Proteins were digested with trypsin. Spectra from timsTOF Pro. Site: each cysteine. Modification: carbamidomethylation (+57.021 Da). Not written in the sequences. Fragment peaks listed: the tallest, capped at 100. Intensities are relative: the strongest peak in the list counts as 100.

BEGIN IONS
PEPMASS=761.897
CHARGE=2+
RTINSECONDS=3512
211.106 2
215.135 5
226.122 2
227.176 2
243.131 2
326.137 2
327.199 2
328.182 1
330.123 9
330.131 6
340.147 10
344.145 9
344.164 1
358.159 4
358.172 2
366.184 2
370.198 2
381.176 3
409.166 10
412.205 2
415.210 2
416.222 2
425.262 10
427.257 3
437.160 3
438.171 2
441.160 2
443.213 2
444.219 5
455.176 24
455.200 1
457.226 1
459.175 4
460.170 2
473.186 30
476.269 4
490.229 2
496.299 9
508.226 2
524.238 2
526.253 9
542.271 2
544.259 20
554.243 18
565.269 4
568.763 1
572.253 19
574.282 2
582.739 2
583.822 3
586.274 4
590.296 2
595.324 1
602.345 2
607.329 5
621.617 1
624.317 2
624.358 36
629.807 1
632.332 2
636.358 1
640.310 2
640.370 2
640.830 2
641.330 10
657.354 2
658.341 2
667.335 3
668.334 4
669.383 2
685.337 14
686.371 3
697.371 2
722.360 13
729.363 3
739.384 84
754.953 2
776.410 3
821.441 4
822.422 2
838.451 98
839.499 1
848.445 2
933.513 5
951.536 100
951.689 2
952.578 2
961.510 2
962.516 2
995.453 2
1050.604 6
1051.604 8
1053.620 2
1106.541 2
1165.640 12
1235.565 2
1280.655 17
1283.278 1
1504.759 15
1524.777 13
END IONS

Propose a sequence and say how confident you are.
{"ELDDVLVDQAHLR": "99%"}

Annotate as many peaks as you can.
- a2, 215.135
- b2, 243.131
- internal DDV, 330.131
- b3-H2O, 340.147
- internal LDD, 344.145
- b3, 358.159
- y6++, 370.198
- y3, 425.262
- internal LDDV, 443.213
- b4-H2O, 455.176
- b4, 473.186
- y8++, 476.269
- y4, 496.299
- a5, 544.259
- b5-H2O, 554.243
- b5, 572.253
- y5-NH3, 607.329
- y5, 624.358
- y11++, 640.830
- b6-H2O, 667.335
- b6, 685.337
- y12++, 697.371
- y6-NH3, 722.360
- y6, 739.384
- y7, 838.451
- y8-H2O, 933.513
- y8, 951.536
- y9, 1050.604
- y10, 1165.640
- y11, 1280.655